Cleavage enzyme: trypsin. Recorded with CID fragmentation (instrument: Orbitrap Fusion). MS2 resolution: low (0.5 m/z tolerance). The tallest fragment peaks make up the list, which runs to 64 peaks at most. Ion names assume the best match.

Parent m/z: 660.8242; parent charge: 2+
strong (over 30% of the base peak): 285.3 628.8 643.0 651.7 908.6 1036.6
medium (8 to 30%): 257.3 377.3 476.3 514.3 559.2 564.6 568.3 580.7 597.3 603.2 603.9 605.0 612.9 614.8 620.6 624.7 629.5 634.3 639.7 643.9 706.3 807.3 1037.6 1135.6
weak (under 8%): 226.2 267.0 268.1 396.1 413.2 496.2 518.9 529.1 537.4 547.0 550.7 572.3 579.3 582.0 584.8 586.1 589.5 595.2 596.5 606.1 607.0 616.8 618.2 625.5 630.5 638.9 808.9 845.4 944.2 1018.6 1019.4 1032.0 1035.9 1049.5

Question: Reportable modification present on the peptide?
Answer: Modifications to report: none.

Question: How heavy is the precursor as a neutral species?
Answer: Mass (neutral) 1319.634 Da, computed as (m/z − 1.00728) × 2.

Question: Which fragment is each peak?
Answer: a(3) (257.3) | b(3)-NH3 (268.1) | b(3) (285.3) | y(3) (377.3) | b(4)-NH3 (396.1) | b(4) (413.2) | y(4) (476.3) | b(5)-H2O (496.2) | b(5) (514.3) | y(9)^2 (518.9) | y(10)^2 (568.3) | b(6)-H2O (597.3) | y(11)^2 (603.9) | prec-H2O^2 (651.7) | y(6) (706.3) | y(7) (807.3) | b(8) (845.4) | y(8) (908.6) | y(9)-H2O (1018.6) | y(9)-H2O M+1 (1019.4) | y(9) (1036.6) | y(9) M+1 (1037.6) | y(10) (1135.6)

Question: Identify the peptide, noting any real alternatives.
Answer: NAVQTTTEVSDR, probability 0.99